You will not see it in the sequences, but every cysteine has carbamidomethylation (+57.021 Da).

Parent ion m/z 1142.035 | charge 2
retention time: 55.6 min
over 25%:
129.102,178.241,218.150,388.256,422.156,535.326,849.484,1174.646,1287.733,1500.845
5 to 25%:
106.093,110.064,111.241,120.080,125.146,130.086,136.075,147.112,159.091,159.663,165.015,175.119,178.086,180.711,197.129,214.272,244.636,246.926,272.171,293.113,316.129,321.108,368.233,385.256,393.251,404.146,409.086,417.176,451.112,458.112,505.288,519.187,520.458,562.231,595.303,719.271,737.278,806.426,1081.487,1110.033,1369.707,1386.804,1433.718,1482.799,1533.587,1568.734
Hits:
* [Acetyl]-YDTWELTDDHGM[Oxidation]LIFGIAK (prob. 35%)
Identified fragments: F immonium (120.080), y1-H2O (129.102), y1-NH3 (130.086), Y immonium (136.075), y1 (147.112), W immonium (159.091), a1 (178.086), y2 (218.150), a2 (293.113), b2 (321.108), y4 (388.256), b3-H2O (404.146), int(TWE) (417.176), b3 (422.156), y5 (535.326), b5-H2O (719.271), b5 (737.278), precursor-CH4SO++ (1110.033), y13-CH4SO (1369.707), y13 (1433.718), y14-CH4SO (1482.799)

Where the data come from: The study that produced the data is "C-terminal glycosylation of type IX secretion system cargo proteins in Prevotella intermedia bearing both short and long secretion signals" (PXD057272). organism=Prevotella intermedia ATCC 25611 = DSM 20706. Recorded for this sample: strain: ATCC 25611; medium: brain-heart infusion and tryptic soy broth with hemin, vitamin K and cysteine; time: 24 h growth. The proteins were cleaved with trypsin. Recorded on Orbitrap Fusion Lumos.